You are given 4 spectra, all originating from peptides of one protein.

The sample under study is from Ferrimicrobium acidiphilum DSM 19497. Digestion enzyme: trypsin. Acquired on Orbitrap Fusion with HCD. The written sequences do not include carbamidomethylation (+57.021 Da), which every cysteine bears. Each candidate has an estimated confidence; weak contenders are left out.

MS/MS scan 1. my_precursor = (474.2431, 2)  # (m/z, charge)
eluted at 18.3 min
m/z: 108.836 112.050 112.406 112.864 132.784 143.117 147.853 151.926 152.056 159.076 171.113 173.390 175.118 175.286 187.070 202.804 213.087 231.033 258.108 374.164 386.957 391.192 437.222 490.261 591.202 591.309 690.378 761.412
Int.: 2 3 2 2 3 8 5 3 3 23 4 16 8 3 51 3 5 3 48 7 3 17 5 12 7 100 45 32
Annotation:
591.309 → y5
187.070 → b2
258.108 → b3
690.378 → y6
761.412 → y7
159.076 → a2
391.192 → y3
490.261 → y4
143.117 → int AV-CO
175.118 → y1
374.164 → y3-NH3
171.113 → int AV
Peptide call: DAAVTVSER
How sure: 0.99

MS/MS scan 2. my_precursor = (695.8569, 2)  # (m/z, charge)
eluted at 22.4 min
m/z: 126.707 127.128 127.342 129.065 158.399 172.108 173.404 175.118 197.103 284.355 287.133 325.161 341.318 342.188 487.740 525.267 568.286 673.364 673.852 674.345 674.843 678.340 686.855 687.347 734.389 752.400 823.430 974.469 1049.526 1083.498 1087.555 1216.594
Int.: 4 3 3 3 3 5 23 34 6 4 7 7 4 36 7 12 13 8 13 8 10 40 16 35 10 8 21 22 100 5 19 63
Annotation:
1049.526 → y9
1216.594 → b12
342.188 → b4
687.347 → p-NH3(2+)
175.118 → y1
974.469 → b10
823.430 → y7
1087.555 → b11
686.855 → p-H2O(2+)
568.286 → b6
525.267 → y9(2+)
734.389 → y6-H2O
752.400 → y6
325.161 → b4-NH3
287.133 → y2-NH3
487.740 → b10(2+)
129.065 → b2
Peptide call: GAGRPEATYAIER
How sure: 0.99

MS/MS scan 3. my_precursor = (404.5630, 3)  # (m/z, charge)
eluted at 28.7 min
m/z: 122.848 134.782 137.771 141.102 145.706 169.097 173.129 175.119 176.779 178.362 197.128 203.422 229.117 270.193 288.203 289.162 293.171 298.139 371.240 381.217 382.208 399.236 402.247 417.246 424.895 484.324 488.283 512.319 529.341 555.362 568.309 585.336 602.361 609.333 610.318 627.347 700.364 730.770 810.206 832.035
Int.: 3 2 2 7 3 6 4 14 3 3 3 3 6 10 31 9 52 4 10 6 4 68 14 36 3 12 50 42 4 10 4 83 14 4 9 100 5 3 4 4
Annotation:
627.347 → b5
585.336 → y5
399.236 → b3
293.171 → y5(2+)
488.283 → y4
512.319 → b4
417.246 → y3
288.203 → y2
175.119 → y1
484.324 → a4
270.193 → b2
371.240 → a3
610.318 → b5-NH3
141.102 → int PA-CO
229.117 → int LD
169.097 → int PA
700.364 → y6
609.333 → b5-H2O
298.139 → int PAE
568.309 → y5-NH3
382.208 → b3-NH3
Peptide call: RLELDPAEIR
How sure: 0.99

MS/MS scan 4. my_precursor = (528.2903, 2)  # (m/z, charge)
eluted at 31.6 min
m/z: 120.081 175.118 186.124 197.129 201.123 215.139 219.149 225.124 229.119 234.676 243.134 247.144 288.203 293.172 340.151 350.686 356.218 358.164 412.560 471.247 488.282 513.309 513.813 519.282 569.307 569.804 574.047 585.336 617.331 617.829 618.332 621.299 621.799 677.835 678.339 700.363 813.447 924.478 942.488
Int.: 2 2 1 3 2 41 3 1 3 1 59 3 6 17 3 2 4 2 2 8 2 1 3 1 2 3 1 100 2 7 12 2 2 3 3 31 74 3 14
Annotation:
585.336 → y5
813.447 → y7
243.134 → b2
215.139 → a2
700.363 → y6
293.172 → y5(2+)
942.488 → y8
471.247 → b4
288.203 → y2
356.218 → b3
340.151 → int ELD-H2O
229.119 → int LD
924.478 → y8-H2O
175.118 → y1
350.686 → y6(2+)
488.282 → y4
358.164 → int ELD
201.123 → int LD-CO
225.124 → b2-H2O
519.282 → p-H2O(2+)
Peptide call: LELDPAEIR
How sure: 0.99

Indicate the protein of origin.
Carbon monoxide dehydrogenase large chain (cutL1, A0A0D8FW69).

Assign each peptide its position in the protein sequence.
DAAVTVSER (185-193), GAGRPEATYAIER (373-385), RLELDPAEIR (393-402), LELDPAEIR (394-402).

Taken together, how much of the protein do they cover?
32 of 792 residues, which is 4%.